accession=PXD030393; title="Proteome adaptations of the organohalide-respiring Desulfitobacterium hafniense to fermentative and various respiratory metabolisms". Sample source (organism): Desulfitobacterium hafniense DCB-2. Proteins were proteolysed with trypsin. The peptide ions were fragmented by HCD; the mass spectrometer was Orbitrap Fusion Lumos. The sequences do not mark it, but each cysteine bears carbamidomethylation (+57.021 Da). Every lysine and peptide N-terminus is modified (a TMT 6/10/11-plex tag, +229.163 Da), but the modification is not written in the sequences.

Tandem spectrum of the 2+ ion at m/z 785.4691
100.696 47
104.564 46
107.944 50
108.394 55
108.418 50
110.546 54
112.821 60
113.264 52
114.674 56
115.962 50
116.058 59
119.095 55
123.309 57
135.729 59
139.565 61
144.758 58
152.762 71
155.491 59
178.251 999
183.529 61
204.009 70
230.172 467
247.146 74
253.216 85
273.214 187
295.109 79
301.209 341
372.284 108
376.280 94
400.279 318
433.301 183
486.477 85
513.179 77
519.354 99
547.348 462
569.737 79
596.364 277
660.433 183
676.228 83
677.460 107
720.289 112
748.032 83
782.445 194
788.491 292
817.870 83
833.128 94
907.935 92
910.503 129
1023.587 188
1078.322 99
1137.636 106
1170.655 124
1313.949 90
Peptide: AVFLQWYGK (secure, 99%)
Modified residues: only the fixed ones
Molecular formula: C72[13C]8H118N14[15N]2O16
Calculated mass: 1568.9121 Da
Precursor mass error: +7.4 ppm
Backbone bonds with an ion: 8 of 8
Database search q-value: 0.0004
Assignments: 230.172: cleaved tag; 247.146: int. VF; 273.214: a1; 301.209: b1; 372.284: a2; 376.280: y1; 400.279: b2; 433.301: y2; 519.354: a3; 547.348: b3; 596.364: y3; 660.433: b4; 782.445: y4; 788.491: b5; 910.503: y5; 1023.587: y6; 1137.636: b7; 1170.655: y7